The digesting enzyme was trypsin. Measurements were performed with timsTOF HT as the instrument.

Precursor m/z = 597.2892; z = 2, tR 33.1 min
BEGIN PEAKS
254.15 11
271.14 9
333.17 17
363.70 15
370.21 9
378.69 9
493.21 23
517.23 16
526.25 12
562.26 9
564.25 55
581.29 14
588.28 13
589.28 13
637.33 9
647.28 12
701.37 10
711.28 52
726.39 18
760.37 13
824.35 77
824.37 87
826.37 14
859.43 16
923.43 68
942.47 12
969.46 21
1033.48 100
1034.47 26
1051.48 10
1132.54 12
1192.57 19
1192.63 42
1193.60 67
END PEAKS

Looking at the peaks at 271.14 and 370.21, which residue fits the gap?
gap=99.07; residue=valine (V); residue mass=99.07

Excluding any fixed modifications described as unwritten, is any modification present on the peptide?
Yes, it is modified: oxidation on M6 and carbamidomethylation on C8.

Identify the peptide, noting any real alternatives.
AAQVLM[Oxidation]AC[Carbamidomethyl]GEK
Confidence: 99%

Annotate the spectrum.
b3 (271.14); y3 (333.17); b4 (370.21); y4 (493.21); y9 2+ (526.25); y5 (564.25); parent-H2O 2+ (588.28); y6-CH4SO (647.28); b7 (701.37); y6 (711.28); y7-CH4SO (760.37); y7 (824.37); y8 (923.43); y9-H2O (1033.48); y9-NH3 (1034.47); y9 (1051.48)

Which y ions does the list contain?
y3, y4, y5, y6, y7, y8 and y9.

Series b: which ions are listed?
b3, b4 and b7.

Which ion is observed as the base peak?
Ion y9-H2O is the peak at m/z 1033.48: the last 9 residues (QVLMACGEK), charge 1+ after loss of water.

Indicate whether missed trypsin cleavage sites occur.
Count: 0.